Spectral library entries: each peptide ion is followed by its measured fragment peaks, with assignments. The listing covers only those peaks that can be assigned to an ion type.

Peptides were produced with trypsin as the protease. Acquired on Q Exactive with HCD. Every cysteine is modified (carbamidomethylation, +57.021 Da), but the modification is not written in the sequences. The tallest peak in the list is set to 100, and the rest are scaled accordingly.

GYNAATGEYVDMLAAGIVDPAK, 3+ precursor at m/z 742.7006
> 1299.708 ... 5 (y13+)
> 1272.514 ... 19 (b12+)
> 1255.493 ... 9 (b12-NH3+)
> 1254.508 ... 7 (b12-H2O+)
> 1200.630 ... 14 (y12+)
> 1141.479 ... 24 (b11+)
> 1123.452 ... 6 (b11-H2O+)
> 1085.613 ... 7 (y11+)
> 1026.461 ... 6 (b10+)
> 954.567 ... 17 (y10+)
> 927.367 ... 6 (b9+)
> 909.369 ... 5 (b9-H2O+)
> 841.479 ... 65 (y9+)
> 770.441 ... 70 (y8+)
> 764.317 ... 6 (b8+)
> 699.404 ... 100 (y7+)
> 642.384 ... 17 (y6+)
> 578.253 ... 8 (b6+)
> 561.227 ... 5 (b6-NH3+)
> 529.298 ... 27 (y5+)
> 477.208 ... 12 (b5+)
> 449.211 ... 6 (a5+)
> 430.231 ... 25 (y4+)
> 406.171 ... 15 (b4+)
> 350.135 ... 5 (internal GEY)
> 335.135 ... 15 (b3+)
> 315.203 ... 82 (y3+)
> 242.150 ... 7 (internal AGI)
> 221.092 ... 10 (b2+)
> 213.160 ... 5 (internal IV)
> 213.086 ... 6 (internal DP)
> 201.123 ... 17 (y2-NH3+)
> 193.097 ... 17 (a2+)
> 187.072 ... 6 (internal GE)
> 186.087 ... 7 (internal NA)
> 185.165 ... 8 (internal IV-CO)
> 185.128 ... 8 (internal LA)
> 173.092 ... 5 (internal AT)
> 171.113 ... 8 (internal GI)
> 169.097 ... 6 (internal PA)
> 159.076 ... 5 (internal TG)
> 158.092 ... 5 (internal NA-CO)
> 157.134 ... 7 (internal LA-CO)
Certainty: very strong, 99%